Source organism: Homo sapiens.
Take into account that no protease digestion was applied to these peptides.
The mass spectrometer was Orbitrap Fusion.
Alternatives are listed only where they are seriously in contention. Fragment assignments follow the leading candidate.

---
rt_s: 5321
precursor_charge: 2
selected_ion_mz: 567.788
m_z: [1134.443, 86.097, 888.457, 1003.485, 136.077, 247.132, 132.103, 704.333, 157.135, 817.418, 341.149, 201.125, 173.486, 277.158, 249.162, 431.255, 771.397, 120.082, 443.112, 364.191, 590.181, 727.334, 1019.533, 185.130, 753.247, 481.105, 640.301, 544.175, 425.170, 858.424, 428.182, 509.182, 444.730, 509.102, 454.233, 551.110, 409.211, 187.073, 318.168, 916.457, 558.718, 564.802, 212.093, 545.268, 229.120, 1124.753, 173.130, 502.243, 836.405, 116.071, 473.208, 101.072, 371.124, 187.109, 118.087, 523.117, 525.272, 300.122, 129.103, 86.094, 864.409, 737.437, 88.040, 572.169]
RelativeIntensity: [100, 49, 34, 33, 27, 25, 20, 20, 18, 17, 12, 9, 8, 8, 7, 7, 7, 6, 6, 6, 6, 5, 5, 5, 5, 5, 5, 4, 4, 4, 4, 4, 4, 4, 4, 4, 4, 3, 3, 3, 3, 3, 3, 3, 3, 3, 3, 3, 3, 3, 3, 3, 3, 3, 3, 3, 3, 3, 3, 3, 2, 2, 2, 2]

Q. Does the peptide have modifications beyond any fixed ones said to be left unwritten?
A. No reportable modification.

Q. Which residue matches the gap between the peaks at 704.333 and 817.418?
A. Subtraction gives 113.085, which matches the residue mass of leucine or isoleucine (L/I) (113.084).

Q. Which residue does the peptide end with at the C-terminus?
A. L/I = leucine or isoleucine.

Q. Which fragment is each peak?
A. 86.097: immonium L/I, 888.457: b8, 1003.485: b9, 136.077: immonium Y, 247.132: y2, 132.103: y1, 704.333: b6, 157.135: int(LA-CO), 817.418: b7, 341.149: int(PDQ), 201.125: int(IS), 277.158: b2, 249.162: a2, 431.255: y4, 771.397: y7, 364.191: b3, 185.130: int(LA), 640.301: int(PDQLAD), 858.424: y8, 428.182: int(SPDQ), 454.233: int(PDQL), 187.073: int(AD), 318.168: y3, 229.120: y2-H2O, 173.130: int(IS-CO), 101.072: immonium Q, 525.272: int(PDQLA), 300.122: int(SPD), 88.040: immonium D

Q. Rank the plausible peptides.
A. YISPDQLADL
Estimated probability: 0.99

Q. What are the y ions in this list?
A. y1, y2, y3, y4, y7 and y8.